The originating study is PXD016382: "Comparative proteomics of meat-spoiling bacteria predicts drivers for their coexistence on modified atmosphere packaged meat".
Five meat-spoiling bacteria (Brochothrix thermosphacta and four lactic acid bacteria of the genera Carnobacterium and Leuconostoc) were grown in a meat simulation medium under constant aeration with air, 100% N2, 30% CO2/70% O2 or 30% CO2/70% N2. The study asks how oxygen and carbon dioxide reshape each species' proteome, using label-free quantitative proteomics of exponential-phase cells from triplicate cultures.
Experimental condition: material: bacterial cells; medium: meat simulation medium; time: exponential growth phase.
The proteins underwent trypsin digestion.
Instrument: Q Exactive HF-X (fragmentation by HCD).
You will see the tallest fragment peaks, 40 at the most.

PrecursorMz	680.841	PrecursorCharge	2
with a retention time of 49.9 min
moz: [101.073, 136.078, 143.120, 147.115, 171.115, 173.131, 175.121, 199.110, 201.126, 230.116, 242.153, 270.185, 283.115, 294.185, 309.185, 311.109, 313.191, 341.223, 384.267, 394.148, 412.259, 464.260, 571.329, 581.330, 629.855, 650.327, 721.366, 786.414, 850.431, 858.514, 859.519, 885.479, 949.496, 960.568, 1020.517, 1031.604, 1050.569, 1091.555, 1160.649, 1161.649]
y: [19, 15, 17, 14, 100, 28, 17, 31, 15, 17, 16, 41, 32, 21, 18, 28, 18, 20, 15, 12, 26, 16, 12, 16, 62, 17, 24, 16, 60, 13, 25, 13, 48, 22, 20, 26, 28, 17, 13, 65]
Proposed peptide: M[+15.9949]YTVGNYLLDR
Posterior probability: 0.90
Molecular formula: C60H93N15O19S | Calculated mass: 1359.6493 Da | Explained intensity: 13% | Bonds covered: 2 of 10 | Protein: Alpha-keto-acid decarboxylase (RAK27_02495, A0AAW9JPW6) | Neutral mass: 1359.667 Da | Residues the ladder does not order: M1-Y2, T3-D10
Annotated peaks: 136.078 is Imm-Y; 175.121 is y1; 283.115 is a2; 311.109 is b2; 394.148 is b3-H2O; 1050.569 is y9
Another precursor seems to contribute: GLVAAVEAADAM[+15.9949]VK, 2+, precursor 680.87. Ions: 147.115 is y1; 171.115 is b2; 270.185 is b3; 341.223 is b4; 412.259 is b5; 464.260 is y4; 650.327 is y6; 721.366 is y7; 1020.517 is y10; 1091.555 is y11